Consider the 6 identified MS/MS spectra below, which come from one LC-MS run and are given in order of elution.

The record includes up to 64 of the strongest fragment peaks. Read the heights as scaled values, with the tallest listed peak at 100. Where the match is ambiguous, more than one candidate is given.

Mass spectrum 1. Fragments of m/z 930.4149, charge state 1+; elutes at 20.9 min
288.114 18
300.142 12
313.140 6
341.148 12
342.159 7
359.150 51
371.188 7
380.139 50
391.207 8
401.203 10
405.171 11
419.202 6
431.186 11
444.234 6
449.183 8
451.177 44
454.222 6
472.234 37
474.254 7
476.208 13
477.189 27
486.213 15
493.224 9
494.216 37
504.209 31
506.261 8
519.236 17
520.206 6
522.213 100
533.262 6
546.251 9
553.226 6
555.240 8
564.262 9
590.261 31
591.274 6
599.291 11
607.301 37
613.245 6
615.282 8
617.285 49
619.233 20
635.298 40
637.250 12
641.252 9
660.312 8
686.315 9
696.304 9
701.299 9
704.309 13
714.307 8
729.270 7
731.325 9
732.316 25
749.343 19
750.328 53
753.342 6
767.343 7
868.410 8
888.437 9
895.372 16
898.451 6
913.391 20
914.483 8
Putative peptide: YTDAALNY
How sure: very high
Identified fragments:
767.343	y7
380.139	b3 +YTD
451.177	b4 +A
522.213	b5 +A
635.298	b6 +L
749.343	b7 +N
750.328	y7-NH3
504.209	b5-H2O
617.285	b6-H2O
731.325	b7-H2O
732.316	b7-NH3
494.216	a5
607.301	a6
913.391	p-NH3
288.114	TDA internal
359.150	TDAA internal
371.188	DAAL internal

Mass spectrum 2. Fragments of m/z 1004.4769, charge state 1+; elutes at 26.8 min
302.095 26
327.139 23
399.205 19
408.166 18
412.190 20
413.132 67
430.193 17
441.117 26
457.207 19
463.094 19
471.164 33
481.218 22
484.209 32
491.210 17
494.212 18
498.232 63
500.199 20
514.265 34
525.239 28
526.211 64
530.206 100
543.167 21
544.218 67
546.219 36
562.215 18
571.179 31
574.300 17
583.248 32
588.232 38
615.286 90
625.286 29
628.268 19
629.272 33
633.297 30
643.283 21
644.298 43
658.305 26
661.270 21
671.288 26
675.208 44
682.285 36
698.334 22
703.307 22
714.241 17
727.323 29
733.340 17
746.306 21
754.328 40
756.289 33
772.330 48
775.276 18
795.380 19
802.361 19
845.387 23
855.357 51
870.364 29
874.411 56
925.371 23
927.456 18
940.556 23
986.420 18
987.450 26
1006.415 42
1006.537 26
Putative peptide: VEDEGIETL
How sure: high
Identified fragments:
530.206	b5
643.283	b6 +I
772.330	b7 +E
625.286	b6-H2O
754.328	b7-H2O
855.357	b8-H2O
987.450	p-NH3

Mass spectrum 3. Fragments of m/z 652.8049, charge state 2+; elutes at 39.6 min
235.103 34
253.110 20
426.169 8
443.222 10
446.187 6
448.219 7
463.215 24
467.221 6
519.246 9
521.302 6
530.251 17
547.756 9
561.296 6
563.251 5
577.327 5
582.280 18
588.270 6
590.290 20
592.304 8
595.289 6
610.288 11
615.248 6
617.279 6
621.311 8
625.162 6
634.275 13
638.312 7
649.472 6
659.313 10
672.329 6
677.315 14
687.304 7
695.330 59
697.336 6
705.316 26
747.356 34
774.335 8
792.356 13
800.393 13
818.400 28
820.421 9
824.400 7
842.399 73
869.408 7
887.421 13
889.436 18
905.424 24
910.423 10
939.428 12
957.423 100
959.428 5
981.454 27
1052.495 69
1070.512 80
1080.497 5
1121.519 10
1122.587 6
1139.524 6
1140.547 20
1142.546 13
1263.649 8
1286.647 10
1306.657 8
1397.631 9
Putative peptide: YALDFGKDAASF
How sure: very high
Identified fragments:
638.312	y6
695.330	y7 +G
842.399	y8 +F
957.423	y9 +D
1070.512	y10 +L
235.103	b2 +YA
463.215	b4 +LD
610.288	b5 +F
910.423	b8 +GKD
981.454	b9 +A
1052.495	b10 +A
1139.524	b11 +S
677.315	y7-H2O
824.400	y8-H2O
939.428	y9-H2O
1121.519	b11-H2O
582.280	a5
448.219	DFGK internal

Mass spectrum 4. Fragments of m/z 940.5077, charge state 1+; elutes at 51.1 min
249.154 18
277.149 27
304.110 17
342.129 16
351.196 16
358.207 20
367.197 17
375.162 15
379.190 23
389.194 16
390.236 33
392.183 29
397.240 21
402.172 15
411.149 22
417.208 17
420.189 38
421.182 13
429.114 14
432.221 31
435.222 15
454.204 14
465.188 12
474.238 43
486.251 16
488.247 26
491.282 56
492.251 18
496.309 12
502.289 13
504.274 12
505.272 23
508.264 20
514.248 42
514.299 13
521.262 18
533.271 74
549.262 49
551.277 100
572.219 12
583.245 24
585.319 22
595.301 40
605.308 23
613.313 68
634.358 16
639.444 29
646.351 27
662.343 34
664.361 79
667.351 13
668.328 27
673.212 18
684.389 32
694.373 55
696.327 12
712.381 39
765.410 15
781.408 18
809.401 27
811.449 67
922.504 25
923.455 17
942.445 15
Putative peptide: YIITGGGFL
How sure: very high
Identified fragments:
551.277	y6
664.361	y7 +I
277.149	b2 +YI
390.236	b3 +I
491.282	b4 +T
662.343	b7 +GGG
809.401	b8 +F
533.271	y6-H2O
646.351	y7-H2O
249.154	a2
634.358	a7
781.408	a8
922.504	p-H2O

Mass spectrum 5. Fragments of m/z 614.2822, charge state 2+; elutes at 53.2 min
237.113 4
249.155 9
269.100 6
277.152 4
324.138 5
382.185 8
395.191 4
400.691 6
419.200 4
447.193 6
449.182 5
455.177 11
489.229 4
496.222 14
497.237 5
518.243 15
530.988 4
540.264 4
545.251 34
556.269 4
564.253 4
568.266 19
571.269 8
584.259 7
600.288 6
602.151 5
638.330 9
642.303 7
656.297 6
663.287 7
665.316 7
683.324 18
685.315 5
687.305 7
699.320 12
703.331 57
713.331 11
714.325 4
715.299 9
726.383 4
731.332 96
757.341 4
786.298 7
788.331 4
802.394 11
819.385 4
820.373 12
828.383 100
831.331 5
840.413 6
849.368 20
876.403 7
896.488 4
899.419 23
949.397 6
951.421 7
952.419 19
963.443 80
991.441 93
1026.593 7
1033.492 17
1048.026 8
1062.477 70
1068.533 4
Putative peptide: YLMHWPYAF
How sure: very high
Identified fragments:
497.237	y4
683.324	y5 +W
820.373	y6 +H
951.421	y7 +M
277.152	b2 +YL
545.251	b4 +MH
731.332	b5 +W
828.383	b6 +P
991.441	b7 +Y
496.222	b7²⁺
1062.477	b8 +A
713.331	b5-H2O
249.155	a2
703.331	a5
963.443	a7
269.100	MH internal
324.138	HW internal
382.185	LMH internal
447.193	WPY internal
455.177	MHW internal
518.243	WPYA internal
568.266	LMHW internal
584.259	HWPY internal
714.325	b5-H2O 13C

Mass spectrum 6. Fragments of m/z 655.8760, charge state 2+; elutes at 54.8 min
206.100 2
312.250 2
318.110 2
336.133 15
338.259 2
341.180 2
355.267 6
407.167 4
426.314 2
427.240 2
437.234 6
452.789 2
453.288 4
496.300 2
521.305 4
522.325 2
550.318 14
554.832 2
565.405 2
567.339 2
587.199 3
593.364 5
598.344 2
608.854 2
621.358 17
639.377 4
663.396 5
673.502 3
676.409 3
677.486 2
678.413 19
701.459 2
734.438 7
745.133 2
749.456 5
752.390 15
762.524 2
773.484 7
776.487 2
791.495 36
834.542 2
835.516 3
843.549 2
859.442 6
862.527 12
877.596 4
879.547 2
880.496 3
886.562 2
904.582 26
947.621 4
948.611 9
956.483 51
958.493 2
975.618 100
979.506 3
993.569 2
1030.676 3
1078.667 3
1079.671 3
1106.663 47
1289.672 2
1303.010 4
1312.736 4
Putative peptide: KLLPPELLAMW
How sure: very high
Identified fragments:
336.133	y2 +MW
407.167	y3 +A
859.442	y7
956.483	y8 +P
355.267	b3 +KLL
678.413	b6 +PPE
791.495	b7 +L
904.582	b8 +L
452.789	b8²⁺
975.618	b9 +A
1106.663	b10 +M
773.484	b7-H2O
886.562	b8-H2O
947.621	a9
1078.667	a10
437.234	LPPE internal
550.318	PPELL internal
621.358	PPELLA internal
1079.671	a10 13C

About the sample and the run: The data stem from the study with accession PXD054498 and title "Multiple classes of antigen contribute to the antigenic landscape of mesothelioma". This one is from Homo sapiens. Conditions of this sample: material: pleural effusion cells; clinical group: epithelioid malignant pleural mesothelioma; extract: HLA class I peptides (W6/32 immunoprecipitation). No protease step here; the peptides were measured undigested. Data were collected on Bruker Daltonics timsTOF series.